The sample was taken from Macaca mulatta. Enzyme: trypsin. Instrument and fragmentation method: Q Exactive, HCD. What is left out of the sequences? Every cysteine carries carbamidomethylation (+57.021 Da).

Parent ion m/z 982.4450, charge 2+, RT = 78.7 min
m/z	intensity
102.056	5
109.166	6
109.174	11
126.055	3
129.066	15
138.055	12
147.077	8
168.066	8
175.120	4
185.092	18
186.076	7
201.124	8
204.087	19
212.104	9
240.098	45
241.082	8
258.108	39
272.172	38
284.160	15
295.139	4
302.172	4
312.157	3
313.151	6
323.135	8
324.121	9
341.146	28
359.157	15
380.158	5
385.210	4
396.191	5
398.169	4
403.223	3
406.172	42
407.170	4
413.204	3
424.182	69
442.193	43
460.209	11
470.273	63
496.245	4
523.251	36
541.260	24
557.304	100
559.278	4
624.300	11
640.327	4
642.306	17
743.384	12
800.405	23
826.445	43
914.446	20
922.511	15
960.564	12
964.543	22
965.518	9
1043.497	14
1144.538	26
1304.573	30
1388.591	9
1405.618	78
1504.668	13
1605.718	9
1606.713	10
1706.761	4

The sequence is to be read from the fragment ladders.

The precursor m/z of 982.4450 at charge 2+ translates to a neutral mass of 1962.875 Da.

y ions, from the C-terminus, starting at water plus a proton (19.018):
y1 175.120: +156.102 = R
y2 272.172: +97.052 = P
y4 470.273: +198.101 = a gap (could be P + T, in either order)
y5 557.304: +87.031 = S
y6 743.384: +186.080 = W
y7 800.405: +57.021 = G
y8 914.446: +114.041 = N
y9 1043.497: +129.051 = E
y10 1144.538: +101.041 = T
y11 1304.573: +160.035 = C(+57.02)
y12 1405.618: +101.045 = T
y14 1605.718: +200.100 = a gap (could be L/I + S, or T + V, in either order)
Last y ion to MH+: 358.16 = residues left unassigned

The b ladder begins at 1.007 (a proton) and is read from the N-terminus:
b2 258.108: +257.101 = a gap (could be A + W, or C(+57.02) + P, or E + Q, in either order)
b3 359.157: +101.049 = T
b4 460.209: +101.052 = T
b5 559.278: +99.069 = V

From these steps alone: [257.101 Da]TTVTCTENGWS[198.101 Da]PR.

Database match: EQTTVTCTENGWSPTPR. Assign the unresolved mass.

EQ accounts for the 257.101 gap (calc. 257.101).
PT accounts for the 198.101 gap (calc. 198.100).
Peptide mass: 1962.874 Da (calculated).

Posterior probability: 99%
Fragment annotation:
102.056: a1
175.120: y1
185.092: int SP
201.124: int TV
240.098: b2-H2O
241.082: b2-NH3
258.108: b2
272.172: y2
284.160: int TTV-H2O
302.172: int TTV
341.146: b3-H2O
359.157: b3
442.193: b4-H2O
460.209: b4
470.273: y4
541.260: b5-H2O
557.304: y5
559.278: b5
642.306: b6-H2O
743.384: y6
800.405: y7
914.446: y8
1043.497: y9
1144.538: y10
1304.573: y11
1388.591: y12-NH3
1405.618: y12
1605.718: y14
1606.713: y14 13C